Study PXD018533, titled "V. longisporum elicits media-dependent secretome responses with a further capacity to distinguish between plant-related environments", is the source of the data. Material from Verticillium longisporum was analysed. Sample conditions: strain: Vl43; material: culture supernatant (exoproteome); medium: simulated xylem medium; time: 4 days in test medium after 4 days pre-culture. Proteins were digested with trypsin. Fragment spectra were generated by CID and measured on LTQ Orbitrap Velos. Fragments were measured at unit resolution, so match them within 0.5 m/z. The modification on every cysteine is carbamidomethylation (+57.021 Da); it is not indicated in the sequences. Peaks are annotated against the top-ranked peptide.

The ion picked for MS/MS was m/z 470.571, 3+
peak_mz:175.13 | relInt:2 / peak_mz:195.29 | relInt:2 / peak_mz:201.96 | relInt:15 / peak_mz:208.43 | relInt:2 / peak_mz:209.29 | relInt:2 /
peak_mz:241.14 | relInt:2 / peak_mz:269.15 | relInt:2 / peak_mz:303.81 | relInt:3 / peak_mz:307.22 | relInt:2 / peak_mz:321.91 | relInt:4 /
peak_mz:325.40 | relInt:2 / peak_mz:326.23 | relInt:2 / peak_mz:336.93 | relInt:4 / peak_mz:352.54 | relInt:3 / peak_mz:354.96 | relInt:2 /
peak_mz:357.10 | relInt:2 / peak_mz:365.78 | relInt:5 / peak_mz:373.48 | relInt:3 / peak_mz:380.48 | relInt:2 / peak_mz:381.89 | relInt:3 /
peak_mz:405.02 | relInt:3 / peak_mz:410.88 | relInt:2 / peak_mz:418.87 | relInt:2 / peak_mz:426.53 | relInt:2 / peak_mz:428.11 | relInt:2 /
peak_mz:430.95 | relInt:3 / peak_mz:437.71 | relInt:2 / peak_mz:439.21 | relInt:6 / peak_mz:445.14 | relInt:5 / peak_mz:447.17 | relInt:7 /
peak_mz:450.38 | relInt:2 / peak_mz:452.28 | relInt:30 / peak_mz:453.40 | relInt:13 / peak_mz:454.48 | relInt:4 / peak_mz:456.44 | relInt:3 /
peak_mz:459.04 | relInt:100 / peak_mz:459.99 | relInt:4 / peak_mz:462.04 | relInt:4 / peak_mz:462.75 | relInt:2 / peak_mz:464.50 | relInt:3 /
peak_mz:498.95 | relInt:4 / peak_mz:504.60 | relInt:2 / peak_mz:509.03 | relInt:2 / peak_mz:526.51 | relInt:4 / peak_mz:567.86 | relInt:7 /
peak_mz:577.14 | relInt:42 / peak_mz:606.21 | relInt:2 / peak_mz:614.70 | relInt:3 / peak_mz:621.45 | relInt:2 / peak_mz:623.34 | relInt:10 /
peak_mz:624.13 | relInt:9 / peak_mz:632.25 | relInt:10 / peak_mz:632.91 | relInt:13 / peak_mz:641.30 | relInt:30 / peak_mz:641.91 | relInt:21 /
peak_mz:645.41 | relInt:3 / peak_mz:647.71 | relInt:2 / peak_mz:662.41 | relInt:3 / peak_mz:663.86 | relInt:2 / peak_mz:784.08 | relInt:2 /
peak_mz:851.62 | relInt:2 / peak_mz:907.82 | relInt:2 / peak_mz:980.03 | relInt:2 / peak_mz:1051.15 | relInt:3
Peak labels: 577.14 y13++, 641.30 y14++, 632.25 y14-H2O++, 662.41 y7
Call: KETGSGSTGTSGGKR
How sure: 99%
Cleavages seen: 3 of 14 | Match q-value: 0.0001